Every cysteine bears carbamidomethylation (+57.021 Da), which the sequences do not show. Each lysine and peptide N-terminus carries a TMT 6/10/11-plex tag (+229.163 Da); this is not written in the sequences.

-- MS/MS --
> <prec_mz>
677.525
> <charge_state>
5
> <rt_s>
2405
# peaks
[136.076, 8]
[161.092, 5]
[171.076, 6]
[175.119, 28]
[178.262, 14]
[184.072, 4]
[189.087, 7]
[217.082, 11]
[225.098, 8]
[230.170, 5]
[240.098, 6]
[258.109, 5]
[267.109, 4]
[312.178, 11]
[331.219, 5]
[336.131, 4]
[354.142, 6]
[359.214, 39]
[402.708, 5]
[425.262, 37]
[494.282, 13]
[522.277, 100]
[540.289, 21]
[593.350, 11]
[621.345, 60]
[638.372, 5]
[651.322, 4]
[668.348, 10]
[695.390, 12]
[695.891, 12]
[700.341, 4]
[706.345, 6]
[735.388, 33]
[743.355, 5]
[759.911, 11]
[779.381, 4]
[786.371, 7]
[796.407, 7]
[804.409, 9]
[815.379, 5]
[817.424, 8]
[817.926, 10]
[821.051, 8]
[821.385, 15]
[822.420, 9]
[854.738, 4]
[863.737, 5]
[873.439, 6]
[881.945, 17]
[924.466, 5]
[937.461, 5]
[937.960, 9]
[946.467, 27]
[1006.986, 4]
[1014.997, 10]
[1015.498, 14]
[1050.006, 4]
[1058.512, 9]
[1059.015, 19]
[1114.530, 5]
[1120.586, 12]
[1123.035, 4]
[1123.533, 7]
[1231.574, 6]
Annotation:
y1 +R 175.119
y2 +H 312.178
y3 +L 425.262
y4 +D 540.289
y5 +Q 668.348
y6 +Q 796.407
y7 +Q 924.466
y9 +PV 1120.586
y11^2 +IR 695.390
y12^2 +E 759.911
y13^2 +D 817.424
y14^2 +E 881.945
y15^2 +E 946.467
y16^2 +H 1014.997
y17^2 +S 1058.512
y18^2 +E 1123.035
y20^3 +SE 821.051
y21^3 +T 854.738
b1 +E 359.214
b2 +Y 522.277
b3 +V 621.345
b4 +N 735.388
b5 +S 822.420
y5-17 651.322
y6-17 779.381
y14-17^2 873.439
y15-18^2 937.461
y15-17^2 937.960
y17-17^2 1050.006
y18-17^2 1114.530
b5-18 804.409
a1 331.219
a2 494.282
a3 593.350
internal ST-28 161.092
internal ST-18 171.076
internal ST 189.087
internal SE 217.082
internal SH 225.098
internal HE 267.109
internal ESH-18 336.131
internal ESH 354.142
imm Y 136.076
intact tag 230.170
y11^2+i 695.891
y13^2+i 817.926
y20^3+i 821.385
y16^2+i 1015.498
y17^2+i 1059.015
y18^2+i 1123.533
Sequences that fit:
#1 EYVNSTSEESHEEDEIRPVQQQDLHR, 99%
Intensity explained: 90%
Backbone bonds with an ion: 22 of 25
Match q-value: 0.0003
Stretches of unproven order: S7-E8, I16-R17, P18-V19

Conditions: The material is from Cricetulus griseus. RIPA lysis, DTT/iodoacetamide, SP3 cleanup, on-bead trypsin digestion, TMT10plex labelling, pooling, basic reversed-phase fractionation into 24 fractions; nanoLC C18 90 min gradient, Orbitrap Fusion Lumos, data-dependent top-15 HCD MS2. Recorded for this sample: tmt channels: CHO-K1-IgG cells, CHL-YN-IgG cells, lung tissue (triplicates); fraction: 23. The digestion used trypsin. Instrument: Orbitrap Fusion Lumos, HCD.